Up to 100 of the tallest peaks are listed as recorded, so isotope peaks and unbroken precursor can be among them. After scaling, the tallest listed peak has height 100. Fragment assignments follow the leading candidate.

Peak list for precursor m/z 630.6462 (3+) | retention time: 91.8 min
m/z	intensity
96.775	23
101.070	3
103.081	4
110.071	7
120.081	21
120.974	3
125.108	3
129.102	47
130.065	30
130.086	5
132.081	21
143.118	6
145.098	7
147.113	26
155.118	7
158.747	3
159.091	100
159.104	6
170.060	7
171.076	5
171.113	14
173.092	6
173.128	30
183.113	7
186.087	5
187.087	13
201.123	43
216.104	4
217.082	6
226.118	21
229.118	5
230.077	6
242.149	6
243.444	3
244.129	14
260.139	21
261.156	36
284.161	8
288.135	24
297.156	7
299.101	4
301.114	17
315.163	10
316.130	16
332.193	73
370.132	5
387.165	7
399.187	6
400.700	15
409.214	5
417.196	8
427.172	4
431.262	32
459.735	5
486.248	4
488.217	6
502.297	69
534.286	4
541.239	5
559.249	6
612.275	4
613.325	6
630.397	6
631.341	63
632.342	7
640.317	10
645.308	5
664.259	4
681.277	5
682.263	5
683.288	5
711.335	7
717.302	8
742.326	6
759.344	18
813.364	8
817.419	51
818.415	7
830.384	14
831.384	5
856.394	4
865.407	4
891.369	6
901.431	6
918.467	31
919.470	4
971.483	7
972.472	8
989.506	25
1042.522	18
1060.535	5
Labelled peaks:
* 147.11 = y_1
* 261.16 = y_2
* 332.19 = y_3
* 431.26 = y_4
* 502.30 = y_5
* 817.42 = y_7
* 409.21 = y_7^2
* 918.47 = y_8
* 459.74 = y_8^2
* 989.51 = y_9
* 1060.54 = y_10
* 201.12 = b_2
* 417.20 = b_4
* 645.31 = b_6
* 759.34 = b_7
* 830.38 = b_8
* 901.43 = b_9
* 972.47 = b_10
* 129.10 = y_1-H2O
* 130.09 = y_1-NH3
* 244.13 = y_2-NH3
* 315.16 = y_3-NH3
* 613.33 = y_6-H2O
* 400.70 = y_7-NH3^2
* 971.48 = y_9-H2O
* 486.25 = y_9-H2O^2
* 1042.52 = y_10-H2O
* 183.11 = b_2-H2O
* 284.16 = b_3-H2O
* 399.19 = b_4-H2O
* 742.33 = b_7-NH3
* 813.36 = b_8-NH3
* 173.13 = a_2
* 143.12 = int. AV-CO
* 145.10 = int. AT-CO
* 171.11 = int. AV
* 173.09 = int. AT
* 186.09 = int. NA
* 217.08 = int. TD
* 229.12 = int. DL
* 230.08 = int. DN
* 242.15 = int. AVA
* 260.14 = int. TW-CO
* 288.14 = int. TW
* 301.11 = int. DNA
* 316.13 = int. WE
* 387.17 = int. WEA
* 488.22 = int. ATWE
* 159.09 = immonium W
* 818.42 = y_7 isotope
* 831.38 = b_8 isotope
* 919.47 = y_8 isotope
Hits:
* LSTDLDNAAATWEAVANK: very high
Elemental formula: C81H128N22O30
Monoisotopic mass: 1888.9167 Da
Share of listed intensity explained: 72%
Bond coverage: 13 of 17
From protein: SPbeta prophage-derived pesticidal crystal protein-like YokG (yokG, O32000)
Taxon: Bacillus subtilis
Precursor neutral mass: 1888.917 Da

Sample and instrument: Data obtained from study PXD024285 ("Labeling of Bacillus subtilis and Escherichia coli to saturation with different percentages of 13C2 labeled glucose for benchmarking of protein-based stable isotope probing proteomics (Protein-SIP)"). Species listed for the study: Escherichia coli and Bacillus subtilis subsp. subtilis 6051-HGW. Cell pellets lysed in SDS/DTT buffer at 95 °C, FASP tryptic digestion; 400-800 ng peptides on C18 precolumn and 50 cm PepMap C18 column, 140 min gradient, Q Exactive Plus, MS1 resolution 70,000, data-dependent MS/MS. Recorded for this sample: strain: ATCC 6051; material: cells; medium: Bacillus minimal medium with glucose; treatment: glucose-2-13C labeling; dose: 0% 13C2 glucose (natural abundance). Enzyme: trypsin. Recorded with HCD fragmentation (instrument: Q Exactive Plus).